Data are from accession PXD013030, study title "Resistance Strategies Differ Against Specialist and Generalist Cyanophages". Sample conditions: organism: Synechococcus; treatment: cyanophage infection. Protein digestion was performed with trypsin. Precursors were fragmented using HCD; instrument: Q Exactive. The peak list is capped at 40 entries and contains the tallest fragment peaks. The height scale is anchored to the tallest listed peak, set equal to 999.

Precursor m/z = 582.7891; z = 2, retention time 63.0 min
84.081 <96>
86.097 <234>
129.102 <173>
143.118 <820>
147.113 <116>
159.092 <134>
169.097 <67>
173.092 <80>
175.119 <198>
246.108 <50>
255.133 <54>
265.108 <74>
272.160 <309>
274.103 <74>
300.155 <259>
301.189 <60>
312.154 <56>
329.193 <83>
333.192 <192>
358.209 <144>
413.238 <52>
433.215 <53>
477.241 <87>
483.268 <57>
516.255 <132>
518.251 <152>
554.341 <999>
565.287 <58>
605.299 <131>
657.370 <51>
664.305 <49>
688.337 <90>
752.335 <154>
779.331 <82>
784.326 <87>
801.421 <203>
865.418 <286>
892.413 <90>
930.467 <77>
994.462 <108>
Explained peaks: 175.119 -> y1; 477.241 -> y4; 605.299 -> y5; 752.335 -> y6; 865.418 -> y7; 433.215 -> y7++; 994.462 -> y8; 300.155 -> b2; 413.238 -> b3; 688.337 -> b5; 801.421 -> y7-CH4SO; 930.467 -> y8-CH4SO; 143.118 -> a1; 272.160 -> a2; 86.097 -> immonium L/I
Proposed sequence: (cam)-LELM(ox)QSSQR, high
Molecular formula: C46H81N15O18S; Calculated mass: 1163.5605 Da; Error: +2.7 ppm; Matched intensity: 49%; Bond coverage: 6 of 8; Measured neutral mass: 1163.564 Da; Stretches of unproven order: S6-Q8